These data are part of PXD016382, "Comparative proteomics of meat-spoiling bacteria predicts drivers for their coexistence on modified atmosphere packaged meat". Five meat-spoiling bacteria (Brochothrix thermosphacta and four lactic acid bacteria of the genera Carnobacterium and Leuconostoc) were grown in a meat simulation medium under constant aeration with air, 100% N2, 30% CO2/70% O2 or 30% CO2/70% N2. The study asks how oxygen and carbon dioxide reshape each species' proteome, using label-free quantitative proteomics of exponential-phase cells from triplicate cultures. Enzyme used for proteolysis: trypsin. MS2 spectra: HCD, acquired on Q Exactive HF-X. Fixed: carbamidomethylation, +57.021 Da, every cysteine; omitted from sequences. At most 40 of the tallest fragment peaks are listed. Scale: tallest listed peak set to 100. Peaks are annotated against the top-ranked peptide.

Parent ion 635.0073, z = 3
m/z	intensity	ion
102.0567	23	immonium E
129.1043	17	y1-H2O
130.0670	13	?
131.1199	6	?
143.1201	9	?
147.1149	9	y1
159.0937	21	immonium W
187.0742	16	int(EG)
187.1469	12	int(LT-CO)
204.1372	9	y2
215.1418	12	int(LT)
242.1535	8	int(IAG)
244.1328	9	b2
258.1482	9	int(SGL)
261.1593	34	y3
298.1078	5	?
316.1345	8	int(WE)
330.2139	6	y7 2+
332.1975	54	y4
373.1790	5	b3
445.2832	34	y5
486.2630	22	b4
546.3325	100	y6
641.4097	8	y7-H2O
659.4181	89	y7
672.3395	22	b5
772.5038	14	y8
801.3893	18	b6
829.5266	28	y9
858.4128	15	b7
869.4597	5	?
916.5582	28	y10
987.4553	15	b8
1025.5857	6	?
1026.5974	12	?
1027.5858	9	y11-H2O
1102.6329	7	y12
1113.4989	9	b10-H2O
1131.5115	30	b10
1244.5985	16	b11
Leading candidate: KDEIWEGESGLLTIAGGK [high, 99%]
Formula: C84H135N21O29; Monoisotopic mass: 1901.9735 Da; Matched intensity: 93%; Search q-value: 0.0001; Precursor neutral mass: 1902.000 Da